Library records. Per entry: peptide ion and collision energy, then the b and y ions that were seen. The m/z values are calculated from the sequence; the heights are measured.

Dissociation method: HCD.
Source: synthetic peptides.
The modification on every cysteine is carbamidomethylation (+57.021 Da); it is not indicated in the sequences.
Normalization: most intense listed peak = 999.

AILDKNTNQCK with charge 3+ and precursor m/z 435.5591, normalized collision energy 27
147.11 (40) (y1)
185.13 (160) (b2)
307.14 (50) (y2)
435.20 (30) (y3)
446.72 (220) (y7^2+)
504.23 (260) (y8^2+)
549.24 (50) (y4)
560.77 (999) (y9^2+)
617.32 (50) (y10^2+)
650.29 (70) (y5)
764.34 (160) (y6)
892.43 (40) (y7)
1007.46 (30) (y8)

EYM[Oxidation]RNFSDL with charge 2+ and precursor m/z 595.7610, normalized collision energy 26
132.10 (639) (y1)
247.13 (999) (y2)
334.16 (240) (y3)
429.18 (120) (b6^2+)
449.71 (80) (y7^2+)
481.23 (80) (y4)
530.21 (230) (b8^2+)
595.27 (390) (y5)
710.29 (160) (b5)
751.37 (310) (y6)
857.36 (360) (b6)
898.41 (509) (y7)
944.39 (619) (b7)
1059.42 (470) (b8)

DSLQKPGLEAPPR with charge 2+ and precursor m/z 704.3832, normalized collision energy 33
175.12 (30) (y1)
203.07 (50) (b2)
272.17 (20) (y2)
316.15 (80) (b3)
369.22 (80) (y3)
418.73 (20) (y8^2+)
440.26 (100) (y4)
444.21 (70) (b4)
482.78 (90) (y9^2+)
546.81 (10) (y10^2+)
569.30 (20) (y5)
603.35 (20) (y11^2+)
646.87 (40) (y12^2+)
682.39 (10) (y6)
739.41 (50) (y7)
836.46 (999) (y8)
964.56 (140) (y9)
968.50 (20) (b9)
1092.62 (50) (y10)

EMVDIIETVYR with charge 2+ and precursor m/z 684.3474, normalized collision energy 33
175.12 (579) (y1)
261.09 (430) (b2)
338.18 (110) (y2)
475.19 (120) (b4)
538.30 (270) (y4)
667.34 (609) (y5)
780.43 (999) (y6)
893.51 (320) (y7)
1008.54 (909) (y8)
1107.60 (410) (y9)

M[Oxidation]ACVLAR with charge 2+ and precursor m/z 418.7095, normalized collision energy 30
175.12 (380) (y1)
219.08 (230) (b2)
246.16 (300) (y2)
309.67 (110) (y5^2+)
359.24 (609) (y3)
379.11 (100) (b3)
458.31 (589) (y4)
618.34 (999) (y5)
689.38 (340) (y6)

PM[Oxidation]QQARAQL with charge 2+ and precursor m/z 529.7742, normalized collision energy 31
132.10 (40) (y1)
245.10 (480) (b2)
364.68 (40) (b6^2+)
373.15 (80) (b3)
400.20 (50) (b7^2+)
464.23 (210) (b8^2+)
481.25 (60) (y8^2+)
487.30 (100) (y4)
558.34 (270) (y5)
686.39 (360) (y6)
799.39 (30) (b7)
814.45 (999) (y7)
961.49 (290) (y8)

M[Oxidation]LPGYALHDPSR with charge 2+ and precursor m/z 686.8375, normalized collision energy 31
175.12 (50) (y1)
261.13 (120) (b2)
358.18 (20) (b3)
359.20 (669) (y3)
398.21 (20) (y7^2+)
479.74 (40) (y8^2+)
508.25 (60) (y9^2+)
556.78 (999) (y10^2+)
578.26 (20) (b5)
611.29 (180) (y5)
613.32 (30) (y11^2+)
649.30 (20) (b6)
724.37 (120) (y6)
762.39 (10) (b7)
795.41 (160) (y7)
958.47 (50) (y8)
1014.47 (40) (b9)
1015.50 (130) (y9)
1112.55 (809) (y10)

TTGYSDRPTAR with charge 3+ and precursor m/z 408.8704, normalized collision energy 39
175.12 (519) (y1)
203.10 (160) (b2)
222.63 (50) (y4^2+)
246.16 (90) (y2)
300.68 (879) (y5^2+)
347.20 (80) (y3)
358.20 (80) (y6^2+)
401.71 (430) (y7^2+)
444.26 (999) (y4)
483.24 (240) (y8^2+)
511.75 (889) (y9^2+)
562.28 (230) (y10^2+)

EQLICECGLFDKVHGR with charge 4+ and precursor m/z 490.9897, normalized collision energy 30
175.12 (80) (y1)
185.10 (50) (y3^2+)
232.14 (200) (y2)
234.64 (30) (y4^2+)
258.11 (240) (b2)
286.82 (30) (y7^3+)
298.68 (210) (y5^2+)
324.52 (10) (y8^3+)
343.53 (20) (y9^3+)
356.20 (190) (y6^2+)
369.20 (509) (y3)
371.19 (260) (b3)
396.87 (110) (y10^3+)
429.73 (719) (y7^2+)
468.27 (360) (y4)
484.28 (160) (b4)
486.27 (190) (y8^2+)
493.23 (539) (y12^3+)
514.79 (999) (y9^2+)
530.92 (150) (y13^3+)
594.80 (889) (y10^2+)
644.31 (60) (b5)
659.32 (480) (y11^2+)
711.39 (240) (y6)
739.34 (849) (y12^2+)
773.35 (40) (b6)
795.88 (60) (y13^2+)
796.88 (50) (b13^2+)
858.46 (210) (y7)
1028.56 (60) (y9)

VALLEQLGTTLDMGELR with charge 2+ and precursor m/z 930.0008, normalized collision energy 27
171.11 (90) (b2)
175.12 (50) (y1)
284.20 (320) (b3)
288.20 (80) (y2)
397.28 (110) (b4)
474.27 (90) (y4)
526.32 (90) (b5)
605.31 (130) (y5)
654.38 (210) (b6)
720.33 (160) (y6)
767.47 (170) (b7)
788.41 (30) (y14^2+)
824.49 (50) (b8)
833.42 (130) (y7)
844.95 (20) (y15^2+)
925.54 (20) (b9)
934.47 (190) (y8)
1035.51 (210) (y9)
1092.54 (999) (y10)
1205.62 (370) (y11)
1254.69 (20) (b12)
1333.68 (270) (y12)
1462.72 (240) (y13)
1575.80 (80) (y14)

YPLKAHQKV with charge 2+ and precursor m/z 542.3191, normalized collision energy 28
246.18 (260) (y2)
261.12 (160) (b2)
412.26 (110) (y7^2+)
460.79 (999) (y8^2+)
483.78 (669) (b8^2+)
511.30 (120) (y4)
582.34 (120) (y5)
710.43 (300) (y6)
823.51 (350) (y7)
838.46 (270) (b7)
920.57 (170) (y8)

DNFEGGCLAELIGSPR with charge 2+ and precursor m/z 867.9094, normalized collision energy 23
175.12 (20) (y1)
230.08 (300) (b2)
272.17 (310) (y2)
359.20 (230) (y3)
377.15 (220) (b3)
416.23 (999) (y4)
506.19 (160) (b4)
529.31 (350) (y5)
563.21 (50) (b5)
615.32 (20) (y12^2+)
620.23 (50) (b6)
642.39 (260) (y6)
679.84 (90) (y13^2+)
753.37 (300) (y14^2+)
771.44 (310) (y7)
780.26 (60) (b7)
842.47 (430) (y8)
893.35 (90) (b8)
955.56 (240) (y9)
964.38 (100) (b9)
1093.43 (110) (b10)
1115.59 (150) (y10)
1172.61 (210) (y11)
1206.51 (190) (b11)
1229.63 (759) (y12)
1319.59 (230) (b12)
1358.67 (300) (y13)
1376.62 (60) (b13)
1463.65 (60) (b14)
1505.74 (30) (y14)